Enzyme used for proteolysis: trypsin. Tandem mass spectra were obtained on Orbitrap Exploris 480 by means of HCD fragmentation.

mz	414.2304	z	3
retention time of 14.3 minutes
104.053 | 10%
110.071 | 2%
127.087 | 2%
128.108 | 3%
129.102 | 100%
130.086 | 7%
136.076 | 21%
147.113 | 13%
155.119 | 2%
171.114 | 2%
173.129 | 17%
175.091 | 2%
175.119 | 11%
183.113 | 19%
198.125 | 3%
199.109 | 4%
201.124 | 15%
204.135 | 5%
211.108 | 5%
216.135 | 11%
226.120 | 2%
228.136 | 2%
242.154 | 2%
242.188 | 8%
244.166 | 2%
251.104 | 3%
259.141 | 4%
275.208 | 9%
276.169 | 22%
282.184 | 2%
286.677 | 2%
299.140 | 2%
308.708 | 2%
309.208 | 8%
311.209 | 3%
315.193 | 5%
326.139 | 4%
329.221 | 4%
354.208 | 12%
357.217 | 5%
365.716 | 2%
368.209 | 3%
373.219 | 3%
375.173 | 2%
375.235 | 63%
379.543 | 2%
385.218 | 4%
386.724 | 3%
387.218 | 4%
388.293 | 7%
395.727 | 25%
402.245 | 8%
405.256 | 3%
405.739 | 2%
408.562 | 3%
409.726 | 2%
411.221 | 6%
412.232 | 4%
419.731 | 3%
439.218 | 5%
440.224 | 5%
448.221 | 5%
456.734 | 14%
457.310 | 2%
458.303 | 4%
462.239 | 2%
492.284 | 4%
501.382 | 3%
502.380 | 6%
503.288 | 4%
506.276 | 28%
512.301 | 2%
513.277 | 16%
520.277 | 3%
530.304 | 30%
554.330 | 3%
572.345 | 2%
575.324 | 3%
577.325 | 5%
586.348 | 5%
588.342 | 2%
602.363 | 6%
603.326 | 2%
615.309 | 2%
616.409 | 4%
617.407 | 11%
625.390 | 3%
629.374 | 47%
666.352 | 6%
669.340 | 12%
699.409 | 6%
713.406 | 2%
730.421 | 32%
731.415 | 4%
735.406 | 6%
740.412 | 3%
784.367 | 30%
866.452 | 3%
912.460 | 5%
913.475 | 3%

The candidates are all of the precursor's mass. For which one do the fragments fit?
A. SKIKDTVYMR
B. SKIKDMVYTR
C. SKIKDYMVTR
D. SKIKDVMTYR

SKIKDYMVTR, option C. The counts of b and y ions that match are 12 for A, 13 for B, 18 for C and 12 for D.

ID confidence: 0.99
Explained peaks: y3 at 375.24, y6 at 784.37, y4 at 506.28, y2 at 276.17, imm. Y at 136.08, y8++ at 513.28, y7++ at 456.73, y5 at 669.34, y1 at 175.12, b2 at 216.14, imm. M at 104.05, b6 at 735.41, internal IKD at 357.22, y7 at 912.46, y7-NH3++ at 448.22, y9++ at 577.33, y9+++ at 385.22, y2-NH3 at 259.14, b3 at 329.22, b2-NH3 at 199.11, b5-H2O at 554.33, b6++ at 368.21, b7 at 866.45, b3-H2O at 311.21, internal IKDY at 520.28, b2-H2O at 198.13, b5++ at 286.68, b5 at 572.35, b4 at 457.31